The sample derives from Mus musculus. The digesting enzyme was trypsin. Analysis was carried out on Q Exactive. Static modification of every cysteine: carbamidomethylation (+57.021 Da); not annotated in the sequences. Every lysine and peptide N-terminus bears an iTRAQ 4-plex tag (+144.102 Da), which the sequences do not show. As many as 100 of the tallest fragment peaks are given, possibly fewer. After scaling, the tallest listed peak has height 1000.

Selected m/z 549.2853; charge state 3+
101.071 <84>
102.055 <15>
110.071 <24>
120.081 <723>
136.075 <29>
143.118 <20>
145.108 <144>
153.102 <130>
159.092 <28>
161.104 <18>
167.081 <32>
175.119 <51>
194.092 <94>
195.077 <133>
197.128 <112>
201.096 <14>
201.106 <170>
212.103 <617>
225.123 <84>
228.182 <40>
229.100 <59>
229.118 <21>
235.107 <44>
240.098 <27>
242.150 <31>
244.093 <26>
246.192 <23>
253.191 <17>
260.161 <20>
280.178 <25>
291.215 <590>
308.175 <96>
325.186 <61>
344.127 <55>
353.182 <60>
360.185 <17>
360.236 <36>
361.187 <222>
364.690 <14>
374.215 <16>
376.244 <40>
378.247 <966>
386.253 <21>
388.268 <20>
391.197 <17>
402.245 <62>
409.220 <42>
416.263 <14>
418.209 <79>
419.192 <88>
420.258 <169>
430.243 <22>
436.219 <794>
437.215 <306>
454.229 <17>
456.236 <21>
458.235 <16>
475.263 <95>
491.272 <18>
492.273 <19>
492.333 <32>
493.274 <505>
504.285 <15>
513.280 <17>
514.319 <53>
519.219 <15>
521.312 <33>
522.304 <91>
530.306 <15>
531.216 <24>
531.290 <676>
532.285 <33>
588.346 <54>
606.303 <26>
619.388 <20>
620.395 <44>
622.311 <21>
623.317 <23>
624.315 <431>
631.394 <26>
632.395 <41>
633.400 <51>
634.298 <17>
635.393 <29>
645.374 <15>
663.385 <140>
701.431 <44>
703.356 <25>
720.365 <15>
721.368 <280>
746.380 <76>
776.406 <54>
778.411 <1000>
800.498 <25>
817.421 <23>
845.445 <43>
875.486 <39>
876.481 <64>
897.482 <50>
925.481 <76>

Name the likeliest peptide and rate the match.
YELLDFPMDSK [very strong, 99%]

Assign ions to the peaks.
b5+ at 778.411 | y2+ at 378.247 | immonium F at 120.081 | y1+ at 291.215 | y3+ at 493.274 | y4+ at 624.315 | b2+ at 437.215 | y5+ at 721.368 | y5++ at 361.187 | int PM-CO at 201.106 | whole tag at 145.108 | b4+ at 663.385 | b1+ at 308.175 | y3-H2O+ at 475.263 | a3+ at 522.304 | b6+ at 925.481 | int PM at 229.100 | int PMD at 344.127 | a6+ at 897.482 | a2+ at 409.220 | y2-H2O+ at 360.236 | b3-H2O+ at 532.285 | a4+ at 635.393 | immonium Y at 136.075 | y4-H2O+ at 606.303 | y5-H2O+ at 703.356 | a1+ at 280.178 | int LD at 229.118 | immonium E at 102.055 | b4-H2O+ at 645.374